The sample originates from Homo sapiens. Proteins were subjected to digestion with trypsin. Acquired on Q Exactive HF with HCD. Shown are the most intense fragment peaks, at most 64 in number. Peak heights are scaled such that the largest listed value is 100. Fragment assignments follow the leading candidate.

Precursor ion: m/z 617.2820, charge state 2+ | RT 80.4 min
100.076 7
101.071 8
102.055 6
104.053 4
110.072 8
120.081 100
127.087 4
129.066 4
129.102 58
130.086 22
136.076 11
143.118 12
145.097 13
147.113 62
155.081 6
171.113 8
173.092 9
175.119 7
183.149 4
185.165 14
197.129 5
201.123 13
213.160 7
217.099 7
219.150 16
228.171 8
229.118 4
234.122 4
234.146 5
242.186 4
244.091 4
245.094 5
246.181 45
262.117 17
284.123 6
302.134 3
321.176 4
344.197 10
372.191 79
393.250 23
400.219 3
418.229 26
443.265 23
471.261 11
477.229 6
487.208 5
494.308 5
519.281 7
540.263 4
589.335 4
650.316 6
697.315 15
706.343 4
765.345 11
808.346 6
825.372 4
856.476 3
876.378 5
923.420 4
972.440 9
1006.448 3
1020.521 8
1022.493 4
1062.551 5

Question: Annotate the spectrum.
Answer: 101.07 immonium Q; 120.08 immonium F; 129.10 y1-H2O; 130.09 y1-NH3; 136.08 immonium Y; 147.11 y1; 234.12 a2; 244.09 int QD; 245.09 b2-NH3; 262.12 b2; 372.19 y3-H2O; 477.23 y4; 697.32 y6; 808.35 y7-NH3; 825.37 y7

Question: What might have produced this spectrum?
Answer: {"FNFQGYSQDK": "99%"}
Probable co-eluting peptide: ATELKLEATQDMTPSSK (3+, m/z 617.31): 173.09 b2; 234.15 y2; 302.13 b3; 321.18 y3; 418.23 y4; 519.28 y5; 650.32 y6; 765.35 y7; 856.48 b8